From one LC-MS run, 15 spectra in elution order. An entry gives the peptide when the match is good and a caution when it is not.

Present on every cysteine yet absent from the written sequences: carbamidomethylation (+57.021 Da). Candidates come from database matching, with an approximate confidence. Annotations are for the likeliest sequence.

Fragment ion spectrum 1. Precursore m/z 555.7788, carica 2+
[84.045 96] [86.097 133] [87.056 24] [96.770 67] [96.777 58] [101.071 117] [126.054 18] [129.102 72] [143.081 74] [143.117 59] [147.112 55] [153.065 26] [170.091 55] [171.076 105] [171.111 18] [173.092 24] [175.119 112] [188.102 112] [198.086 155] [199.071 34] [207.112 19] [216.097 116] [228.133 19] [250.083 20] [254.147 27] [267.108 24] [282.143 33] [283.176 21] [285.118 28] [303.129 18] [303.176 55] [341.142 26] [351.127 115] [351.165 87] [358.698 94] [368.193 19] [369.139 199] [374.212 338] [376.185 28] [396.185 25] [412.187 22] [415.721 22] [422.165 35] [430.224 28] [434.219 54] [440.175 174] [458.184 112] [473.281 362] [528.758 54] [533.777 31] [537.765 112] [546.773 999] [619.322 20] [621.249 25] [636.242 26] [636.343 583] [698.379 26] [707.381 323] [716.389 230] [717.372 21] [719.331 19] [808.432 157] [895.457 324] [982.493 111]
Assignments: no assignments
Proposed sequence: unassigned

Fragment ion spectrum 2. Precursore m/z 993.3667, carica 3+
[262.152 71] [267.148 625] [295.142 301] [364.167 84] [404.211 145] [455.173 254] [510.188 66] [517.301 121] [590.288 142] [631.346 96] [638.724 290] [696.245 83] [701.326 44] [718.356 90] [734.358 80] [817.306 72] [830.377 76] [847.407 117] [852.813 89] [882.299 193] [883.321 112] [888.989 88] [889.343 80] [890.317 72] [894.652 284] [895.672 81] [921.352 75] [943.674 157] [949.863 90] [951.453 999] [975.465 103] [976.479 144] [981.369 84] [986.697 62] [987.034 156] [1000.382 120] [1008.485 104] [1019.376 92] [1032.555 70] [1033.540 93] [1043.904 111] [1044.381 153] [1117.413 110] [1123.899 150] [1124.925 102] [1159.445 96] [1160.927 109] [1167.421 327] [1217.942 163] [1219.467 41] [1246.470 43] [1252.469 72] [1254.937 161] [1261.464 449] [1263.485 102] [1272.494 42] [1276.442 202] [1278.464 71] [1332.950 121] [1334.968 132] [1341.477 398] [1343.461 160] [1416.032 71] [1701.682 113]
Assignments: no assignments
Proposed sequence: no reliable match

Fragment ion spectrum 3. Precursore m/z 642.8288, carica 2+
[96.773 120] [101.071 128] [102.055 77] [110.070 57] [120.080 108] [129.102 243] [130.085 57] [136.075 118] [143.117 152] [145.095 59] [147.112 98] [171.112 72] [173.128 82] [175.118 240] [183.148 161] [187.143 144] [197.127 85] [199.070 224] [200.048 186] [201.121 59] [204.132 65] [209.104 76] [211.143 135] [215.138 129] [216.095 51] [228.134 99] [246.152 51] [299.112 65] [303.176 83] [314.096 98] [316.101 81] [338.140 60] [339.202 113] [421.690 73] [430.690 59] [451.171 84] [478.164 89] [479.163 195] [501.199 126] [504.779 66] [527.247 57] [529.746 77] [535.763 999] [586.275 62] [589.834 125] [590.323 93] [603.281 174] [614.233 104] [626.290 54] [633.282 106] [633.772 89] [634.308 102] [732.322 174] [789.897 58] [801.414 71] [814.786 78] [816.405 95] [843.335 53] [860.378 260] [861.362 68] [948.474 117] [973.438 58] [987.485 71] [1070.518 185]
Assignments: no assignments
Proposed sequence: unidentified

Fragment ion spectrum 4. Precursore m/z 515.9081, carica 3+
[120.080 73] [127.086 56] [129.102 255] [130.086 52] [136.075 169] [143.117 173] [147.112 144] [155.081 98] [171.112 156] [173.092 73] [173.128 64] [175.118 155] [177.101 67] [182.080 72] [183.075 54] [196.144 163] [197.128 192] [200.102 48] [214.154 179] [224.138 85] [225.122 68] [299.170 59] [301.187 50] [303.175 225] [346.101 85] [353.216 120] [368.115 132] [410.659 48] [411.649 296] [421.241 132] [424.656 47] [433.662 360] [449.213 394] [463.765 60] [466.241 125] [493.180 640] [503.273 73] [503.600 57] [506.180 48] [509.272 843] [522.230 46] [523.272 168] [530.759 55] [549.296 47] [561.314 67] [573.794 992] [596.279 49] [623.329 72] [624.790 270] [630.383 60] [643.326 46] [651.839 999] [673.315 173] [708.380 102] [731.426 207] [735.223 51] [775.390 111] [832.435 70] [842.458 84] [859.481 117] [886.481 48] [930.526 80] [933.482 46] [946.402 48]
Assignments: 136.075: Y immonium | 173.092: a2 | 175.118: y1 | 183.075: b2-H2O | 303.175: y2 | 449.213: y11^3+ | 466.241: y7^2+ | 530.759: y8^2+ | 596.279: y9^2+ | 624.790: y10^2+ | 673.315: y11^2+
Proposed sequence: EAPGMEPYRPDQR (very likely)

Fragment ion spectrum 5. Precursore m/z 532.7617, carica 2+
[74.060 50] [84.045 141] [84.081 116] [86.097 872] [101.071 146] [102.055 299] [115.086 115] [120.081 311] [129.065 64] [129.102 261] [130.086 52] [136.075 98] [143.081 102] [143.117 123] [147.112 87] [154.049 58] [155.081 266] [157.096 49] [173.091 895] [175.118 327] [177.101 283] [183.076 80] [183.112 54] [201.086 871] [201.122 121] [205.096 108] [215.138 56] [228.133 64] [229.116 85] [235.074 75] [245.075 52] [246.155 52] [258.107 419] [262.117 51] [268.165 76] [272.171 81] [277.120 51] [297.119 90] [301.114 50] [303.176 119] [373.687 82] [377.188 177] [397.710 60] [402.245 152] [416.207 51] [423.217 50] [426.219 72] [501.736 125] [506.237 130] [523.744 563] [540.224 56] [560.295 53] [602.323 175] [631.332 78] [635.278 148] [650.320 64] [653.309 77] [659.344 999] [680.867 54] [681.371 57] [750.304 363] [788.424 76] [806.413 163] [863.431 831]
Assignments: no assignments
Proposed sequence: no confident match
Some peaks fit a peptide that may have been co-isolated: AEGFGAEVQR, 2+, precursor 532.26. Ions: 175.118: y1 | 201.086: b2 | 258.107: b3 | 303.176: y2 | 402.245: y3 | 602.323: y5 | 659.344: y6 | 806.413: y7 | 863.431: y8

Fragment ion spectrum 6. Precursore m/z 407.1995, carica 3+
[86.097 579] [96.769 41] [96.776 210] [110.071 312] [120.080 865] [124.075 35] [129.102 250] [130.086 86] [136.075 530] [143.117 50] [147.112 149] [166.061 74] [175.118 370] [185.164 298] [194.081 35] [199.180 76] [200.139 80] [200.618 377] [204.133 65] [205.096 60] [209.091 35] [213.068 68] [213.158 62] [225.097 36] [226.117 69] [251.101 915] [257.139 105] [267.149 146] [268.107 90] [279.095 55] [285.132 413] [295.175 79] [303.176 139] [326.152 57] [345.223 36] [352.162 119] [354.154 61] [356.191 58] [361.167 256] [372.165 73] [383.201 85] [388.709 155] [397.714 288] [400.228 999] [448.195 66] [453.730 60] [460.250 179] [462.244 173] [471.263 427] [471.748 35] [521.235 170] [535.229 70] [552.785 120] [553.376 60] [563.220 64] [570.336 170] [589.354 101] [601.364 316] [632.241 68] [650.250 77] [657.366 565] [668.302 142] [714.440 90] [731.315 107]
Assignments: no assignments
Proposed sequence: unknown

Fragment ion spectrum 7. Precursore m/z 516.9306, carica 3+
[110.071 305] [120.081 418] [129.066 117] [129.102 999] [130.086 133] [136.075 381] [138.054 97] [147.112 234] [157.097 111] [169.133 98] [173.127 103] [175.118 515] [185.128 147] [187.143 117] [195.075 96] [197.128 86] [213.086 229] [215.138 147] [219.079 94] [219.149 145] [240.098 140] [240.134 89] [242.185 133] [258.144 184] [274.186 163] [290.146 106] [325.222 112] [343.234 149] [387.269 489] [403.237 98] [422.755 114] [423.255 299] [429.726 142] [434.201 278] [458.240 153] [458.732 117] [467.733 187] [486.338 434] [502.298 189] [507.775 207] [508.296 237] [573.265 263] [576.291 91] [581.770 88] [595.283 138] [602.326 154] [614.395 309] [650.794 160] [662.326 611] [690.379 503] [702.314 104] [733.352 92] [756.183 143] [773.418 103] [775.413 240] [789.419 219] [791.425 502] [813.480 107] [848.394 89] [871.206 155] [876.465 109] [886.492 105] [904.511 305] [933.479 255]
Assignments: no assignments
Proposed sequence: no reliable match

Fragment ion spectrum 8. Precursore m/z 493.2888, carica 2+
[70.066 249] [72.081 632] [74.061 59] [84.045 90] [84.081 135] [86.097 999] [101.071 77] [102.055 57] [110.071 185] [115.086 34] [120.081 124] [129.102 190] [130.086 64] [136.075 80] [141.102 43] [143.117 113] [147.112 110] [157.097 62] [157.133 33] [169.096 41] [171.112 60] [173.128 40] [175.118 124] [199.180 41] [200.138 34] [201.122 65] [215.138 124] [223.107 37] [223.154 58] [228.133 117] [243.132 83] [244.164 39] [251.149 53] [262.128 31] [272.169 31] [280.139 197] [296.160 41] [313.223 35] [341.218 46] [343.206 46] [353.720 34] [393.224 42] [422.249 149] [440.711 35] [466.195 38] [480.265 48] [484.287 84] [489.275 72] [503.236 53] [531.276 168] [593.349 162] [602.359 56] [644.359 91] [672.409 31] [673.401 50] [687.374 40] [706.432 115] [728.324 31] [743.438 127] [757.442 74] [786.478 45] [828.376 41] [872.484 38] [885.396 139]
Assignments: 84.045: Q-NH3 immonium | 86.097: L/I immonium | 101.071: a1 | 175.118: y1 | 296.160: b3-NH3 | 484.287: precursor-H2O^2+ | 489.275: y4 | 602.359: y5 | 673.401: y6 | 786.478: y7
Proposed sequence: QALALSINR (likely)

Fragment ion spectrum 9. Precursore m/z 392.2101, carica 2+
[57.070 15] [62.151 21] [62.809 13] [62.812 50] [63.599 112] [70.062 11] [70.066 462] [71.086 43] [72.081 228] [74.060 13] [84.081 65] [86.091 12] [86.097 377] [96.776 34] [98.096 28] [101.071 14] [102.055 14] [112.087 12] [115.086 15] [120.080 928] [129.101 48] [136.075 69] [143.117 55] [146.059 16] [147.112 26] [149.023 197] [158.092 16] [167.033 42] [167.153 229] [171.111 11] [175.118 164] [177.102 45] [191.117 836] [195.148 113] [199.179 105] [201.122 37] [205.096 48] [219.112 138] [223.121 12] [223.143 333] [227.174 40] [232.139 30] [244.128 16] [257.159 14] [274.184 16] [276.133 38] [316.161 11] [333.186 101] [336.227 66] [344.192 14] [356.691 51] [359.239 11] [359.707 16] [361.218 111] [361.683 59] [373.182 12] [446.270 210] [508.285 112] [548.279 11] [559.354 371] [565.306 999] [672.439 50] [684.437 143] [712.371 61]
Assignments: no assignments
Proposed sequence: no peptide assigned

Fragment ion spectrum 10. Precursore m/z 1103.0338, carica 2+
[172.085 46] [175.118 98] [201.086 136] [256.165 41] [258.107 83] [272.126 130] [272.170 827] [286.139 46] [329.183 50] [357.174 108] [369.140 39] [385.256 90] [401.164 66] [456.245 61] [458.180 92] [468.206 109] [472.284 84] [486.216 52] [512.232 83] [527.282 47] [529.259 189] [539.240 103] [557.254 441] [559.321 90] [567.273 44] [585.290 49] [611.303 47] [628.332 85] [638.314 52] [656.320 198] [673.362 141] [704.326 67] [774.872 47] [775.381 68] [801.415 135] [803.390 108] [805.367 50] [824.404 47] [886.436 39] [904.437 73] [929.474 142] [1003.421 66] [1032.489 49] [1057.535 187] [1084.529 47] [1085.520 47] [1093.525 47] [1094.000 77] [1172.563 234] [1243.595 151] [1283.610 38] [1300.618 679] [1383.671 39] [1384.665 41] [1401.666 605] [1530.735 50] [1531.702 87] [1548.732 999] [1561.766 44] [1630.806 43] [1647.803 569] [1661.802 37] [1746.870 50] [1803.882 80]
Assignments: no assignments
Proposed sequence: unidentified

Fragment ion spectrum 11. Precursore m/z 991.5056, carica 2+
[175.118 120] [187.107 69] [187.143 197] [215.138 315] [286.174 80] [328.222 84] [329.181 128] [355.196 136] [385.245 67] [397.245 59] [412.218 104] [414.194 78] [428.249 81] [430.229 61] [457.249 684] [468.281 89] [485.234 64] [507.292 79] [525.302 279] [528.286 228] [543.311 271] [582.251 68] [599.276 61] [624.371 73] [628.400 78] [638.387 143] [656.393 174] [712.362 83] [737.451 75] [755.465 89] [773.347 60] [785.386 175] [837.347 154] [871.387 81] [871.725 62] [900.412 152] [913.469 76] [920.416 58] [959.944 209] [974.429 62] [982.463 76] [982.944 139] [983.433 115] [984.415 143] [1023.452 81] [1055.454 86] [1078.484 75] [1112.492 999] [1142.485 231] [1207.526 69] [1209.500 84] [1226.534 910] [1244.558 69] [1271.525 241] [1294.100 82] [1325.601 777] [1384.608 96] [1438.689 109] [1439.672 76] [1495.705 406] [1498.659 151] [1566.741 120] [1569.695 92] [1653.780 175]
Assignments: no assignments
Proposed sequence: unknown
Some peaks fit a peptide that may have been co-isolated: TIISAGIVNPDDQEAPANR, 2+, precursor 991.00. Ions: 175.118: y1 | 215.138: b2 | 328.222: b3 | 457.249: y4 | 528.286: y5 | 543.311: b6 | 656.393: b7 | 755.465: b8 | 785.386: y7 | 900.412: y8 | 1112.492: y10 | 1226.534: y11 | 1325.601: y12 | 1438.689: y13 | 1495.705: y14 | 1566.741: y15 | 1653.780: y16

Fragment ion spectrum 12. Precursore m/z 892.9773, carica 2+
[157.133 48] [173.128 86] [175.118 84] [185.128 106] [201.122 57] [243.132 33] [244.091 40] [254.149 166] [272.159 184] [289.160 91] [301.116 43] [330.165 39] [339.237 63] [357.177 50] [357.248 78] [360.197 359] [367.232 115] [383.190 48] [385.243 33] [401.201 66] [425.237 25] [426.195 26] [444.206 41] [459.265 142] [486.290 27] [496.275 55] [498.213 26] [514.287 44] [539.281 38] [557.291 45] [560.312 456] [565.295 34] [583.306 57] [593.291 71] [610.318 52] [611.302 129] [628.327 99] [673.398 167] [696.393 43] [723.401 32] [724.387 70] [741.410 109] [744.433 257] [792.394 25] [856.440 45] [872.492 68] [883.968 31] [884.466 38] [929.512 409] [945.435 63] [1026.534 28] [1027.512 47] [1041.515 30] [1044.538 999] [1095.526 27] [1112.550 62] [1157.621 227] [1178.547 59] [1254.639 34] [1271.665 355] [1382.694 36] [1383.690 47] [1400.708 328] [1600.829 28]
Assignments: no assignments
Proposed sequence: unknown

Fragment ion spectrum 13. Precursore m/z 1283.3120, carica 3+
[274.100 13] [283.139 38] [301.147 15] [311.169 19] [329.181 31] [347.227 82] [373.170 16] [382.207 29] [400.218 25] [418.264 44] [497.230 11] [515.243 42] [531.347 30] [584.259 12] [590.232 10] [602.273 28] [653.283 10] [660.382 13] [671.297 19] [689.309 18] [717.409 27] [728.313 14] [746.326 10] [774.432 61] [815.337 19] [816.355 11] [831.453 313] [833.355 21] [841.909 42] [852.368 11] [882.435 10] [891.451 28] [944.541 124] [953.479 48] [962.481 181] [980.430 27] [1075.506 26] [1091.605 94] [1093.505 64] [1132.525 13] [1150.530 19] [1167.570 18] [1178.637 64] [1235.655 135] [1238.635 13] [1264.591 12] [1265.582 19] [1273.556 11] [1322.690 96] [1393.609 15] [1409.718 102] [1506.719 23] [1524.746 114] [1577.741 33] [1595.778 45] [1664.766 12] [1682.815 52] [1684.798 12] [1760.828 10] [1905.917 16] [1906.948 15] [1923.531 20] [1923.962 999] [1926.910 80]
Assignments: no assignments
Proposed sequence: no peptide assigned

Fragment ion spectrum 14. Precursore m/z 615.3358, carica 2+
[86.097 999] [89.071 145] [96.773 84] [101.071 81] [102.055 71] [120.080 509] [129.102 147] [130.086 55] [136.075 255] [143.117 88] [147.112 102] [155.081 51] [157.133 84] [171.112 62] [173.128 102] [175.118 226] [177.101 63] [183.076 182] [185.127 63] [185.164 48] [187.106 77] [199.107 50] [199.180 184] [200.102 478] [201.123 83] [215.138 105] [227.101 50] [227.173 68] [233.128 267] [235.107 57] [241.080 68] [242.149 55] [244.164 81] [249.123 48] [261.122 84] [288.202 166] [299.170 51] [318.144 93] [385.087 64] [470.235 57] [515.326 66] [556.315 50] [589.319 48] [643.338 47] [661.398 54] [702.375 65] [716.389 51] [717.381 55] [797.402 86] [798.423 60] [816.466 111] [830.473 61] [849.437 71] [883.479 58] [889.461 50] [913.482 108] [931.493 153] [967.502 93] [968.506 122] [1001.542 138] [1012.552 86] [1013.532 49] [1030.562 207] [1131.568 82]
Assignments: 86.097: L/I immonium | 101.071: a1 | 175.118: y1 | 242.149: b2 | 288.202: y2 | 299.170: b3 | 913.482: y7-H2O | 931.493: y7
Proposed sequence: QIGTLWQDLR (toss-up)

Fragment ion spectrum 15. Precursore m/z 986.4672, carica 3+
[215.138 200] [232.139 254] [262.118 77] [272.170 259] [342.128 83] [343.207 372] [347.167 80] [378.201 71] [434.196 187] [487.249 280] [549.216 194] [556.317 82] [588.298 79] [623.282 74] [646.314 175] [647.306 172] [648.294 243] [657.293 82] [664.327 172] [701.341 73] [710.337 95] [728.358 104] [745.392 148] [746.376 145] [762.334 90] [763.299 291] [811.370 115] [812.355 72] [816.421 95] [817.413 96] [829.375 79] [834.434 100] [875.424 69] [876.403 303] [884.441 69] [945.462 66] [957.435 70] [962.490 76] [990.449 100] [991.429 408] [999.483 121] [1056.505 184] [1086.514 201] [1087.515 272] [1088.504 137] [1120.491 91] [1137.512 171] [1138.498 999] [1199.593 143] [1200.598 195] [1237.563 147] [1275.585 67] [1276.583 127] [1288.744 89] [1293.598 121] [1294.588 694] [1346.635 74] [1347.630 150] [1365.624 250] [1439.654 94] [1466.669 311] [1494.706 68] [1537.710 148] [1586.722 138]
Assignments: no assignments
Proposed sequence: none found

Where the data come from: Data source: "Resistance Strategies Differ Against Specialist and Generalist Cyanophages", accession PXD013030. Proteolytic enzyme: trypsin. Spectra from Q Exactive, fragmentation method HCD.